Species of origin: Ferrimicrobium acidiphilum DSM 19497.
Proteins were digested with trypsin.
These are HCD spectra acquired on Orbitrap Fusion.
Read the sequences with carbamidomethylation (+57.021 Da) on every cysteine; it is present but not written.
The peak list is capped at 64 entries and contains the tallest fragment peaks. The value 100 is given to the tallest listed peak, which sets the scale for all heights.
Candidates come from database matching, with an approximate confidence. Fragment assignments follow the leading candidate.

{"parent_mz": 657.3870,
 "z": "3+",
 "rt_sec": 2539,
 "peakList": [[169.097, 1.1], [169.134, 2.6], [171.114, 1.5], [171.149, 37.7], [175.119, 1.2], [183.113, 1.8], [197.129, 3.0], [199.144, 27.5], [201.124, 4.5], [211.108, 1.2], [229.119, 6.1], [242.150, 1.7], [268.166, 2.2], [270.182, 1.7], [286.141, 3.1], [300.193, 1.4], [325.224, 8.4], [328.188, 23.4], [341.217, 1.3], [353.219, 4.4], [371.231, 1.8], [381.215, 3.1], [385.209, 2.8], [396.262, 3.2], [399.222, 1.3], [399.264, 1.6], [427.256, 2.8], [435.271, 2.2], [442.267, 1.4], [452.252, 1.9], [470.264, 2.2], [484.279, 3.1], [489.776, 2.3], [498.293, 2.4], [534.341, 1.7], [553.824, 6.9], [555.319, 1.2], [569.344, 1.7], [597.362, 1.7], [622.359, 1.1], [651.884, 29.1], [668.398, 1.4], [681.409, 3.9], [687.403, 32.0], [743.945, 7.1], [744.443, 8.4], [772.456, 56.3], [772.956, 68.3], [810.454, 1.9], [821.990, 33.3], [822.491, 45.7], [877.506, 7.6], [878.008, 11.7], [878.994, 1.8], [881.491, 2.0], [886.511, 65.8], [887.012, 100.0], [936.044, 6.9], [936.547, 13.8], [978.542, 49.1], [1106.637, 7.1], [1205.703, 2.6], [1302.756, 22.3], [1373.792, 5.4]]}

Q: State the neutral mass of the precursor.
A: Take the m/z, subtract 1.00728, multiply what remains by 3, and you get 1969.139 Da.

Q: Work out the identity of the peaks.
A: {"internal AP": 169.10, "internal PV-28": 169.13, "internal GI": 171.11, "a2": 171.15, "y1": 175.12, "internal PV": 197.13, "b2": 199.14, "internal VE-28": 201.12, "internal VE-18": 211.11, "internal VE": 229.12, "internal GIA": 242.15, "internal APV": 268.17, "internal VGI": 270.18, "internal EVG": 286.14, "a3": 300.19, "internal PVK": 325.22, "b3": 328.19, "internal VGIA": 341.22, "internal VEVG": 385.21, "internal APVK": 396.26, "internal EVGI": 399.22, "a4": 399.26, "b4": 427.26, "y3": 435.27, "b5": 484.28, "y8^2": 489.78, "y4": 534.34, "y9^2": 553.82, "b6": 597.36, "internal PVKPAE": 622.36, "y11^2": 651.88, "b7": 668.40, "y5": 681.41, "y12^2": 687.40, "y13^2": 743.95, "y13^2 iso1": 744.44, "y14^2": 772.46, "y14^2 iso1": 772.96, "y6": 810.45, "y15^2": 821.99, "y15^2 iso1": 822.49, "y16-18^2": 877.51, "y16-18^2 iso1": 878.01, "y7": 881.49, "y16^2": 886.51, "y16^2 iso1": 887.01, "y17^2": 936.04, "y17^2 iso1": 936.55, "y8": 978.54, "y9": 1106.64, "y10": 1205.70, "y11": 1302.76, "y12": 1373.79}

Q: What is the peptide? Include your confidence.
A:
#1 VVEVGIAPVKPAEFVIFR | confident, 99%

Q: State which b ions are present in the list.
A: b2, b3, b4, b5, b6 and b7.

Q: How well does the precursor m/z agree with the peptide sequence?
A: From the calculated m/z, 657.3873, an error of -0.5 ppm follows.

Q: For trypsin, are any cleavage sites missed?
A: There are none.

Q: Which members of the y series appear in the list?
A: y1, y3, y4, y5, y6, y7, y8, y9, y10, y11, y12, y13, y14, y15, y16 and y17.